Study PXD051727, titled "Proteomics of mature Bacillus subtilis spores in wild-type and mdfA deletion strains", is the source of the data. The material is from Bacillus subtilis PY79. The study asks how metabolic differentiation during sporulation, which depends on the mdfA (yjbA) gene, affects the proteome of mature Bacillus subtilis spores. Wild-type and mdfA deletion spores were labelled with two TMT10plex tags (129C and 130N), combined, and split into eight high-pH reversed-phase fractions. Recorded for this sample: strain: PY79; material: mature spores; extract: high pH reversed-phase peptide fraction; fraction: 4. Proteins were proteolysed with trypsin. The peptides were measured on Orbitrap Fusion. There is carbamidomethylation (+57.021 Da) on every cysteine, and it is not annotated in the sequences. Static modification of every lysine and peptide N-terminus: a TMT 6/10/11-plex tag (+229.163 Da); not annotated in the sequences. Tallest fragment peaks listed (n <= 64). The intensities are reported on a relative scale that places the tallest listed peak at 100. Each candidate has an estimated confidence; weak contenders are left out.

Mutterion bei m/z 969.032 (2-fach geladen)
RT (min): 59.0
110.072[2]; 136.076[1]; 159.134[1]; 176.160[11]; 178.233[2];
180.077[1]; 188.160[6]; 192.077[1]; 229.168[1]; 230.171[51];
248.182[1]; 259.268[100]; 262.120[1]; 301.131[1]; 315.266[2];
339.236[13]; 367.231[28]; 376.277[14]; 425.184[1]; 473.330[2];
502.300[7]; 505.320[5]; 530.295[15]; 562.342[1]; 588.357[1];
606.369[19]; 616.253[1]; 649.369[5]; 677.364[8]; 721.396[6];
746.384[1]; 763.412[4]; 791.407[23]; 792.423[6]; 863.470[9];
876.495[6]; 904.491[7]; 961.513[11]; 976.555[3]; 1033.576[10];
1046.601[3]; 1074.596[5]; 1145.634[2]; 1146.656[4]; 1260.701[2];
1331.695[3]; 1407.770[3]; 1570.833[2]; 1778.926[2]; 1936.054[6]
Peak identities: y1 (376.277), y2 (505.320), y3 (606.369), y4 (721.396), y6 (863.470), y7 (976.555), y8 (1033.576), y9 (1146.656), y10 (1260.701), y11 (1407.770), y12 (1570.833), b1 (367.231), b2 (530.295), b3 (677.364), b4 (791.407), b5 (904.491), b6 (961.513), b7 (1074.596), b8 (1145.634), b10 (1331.695), y3-18 (588.357), a1 (339.236), a2 (502.300), a3 (649.369), a4 (763.412), a5 (876.495), a7 (1046.601), int FN (262.120), int YFN (425.184), imm. H (110.072), imm. Y (136.076), whole tag (230.171)
First choice: HYFNIGIAADTEK
Confidence: 0.99
Mods: only the fixed ones
Calculated monoisotopic mass: 1936.0460 Da
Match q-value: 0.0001
From protein: Dihydrolipoyllysine-residue acetyltransferase component of pyruvate dehydrogenase complex (pdhC, P21883)
Protein positions: 302-314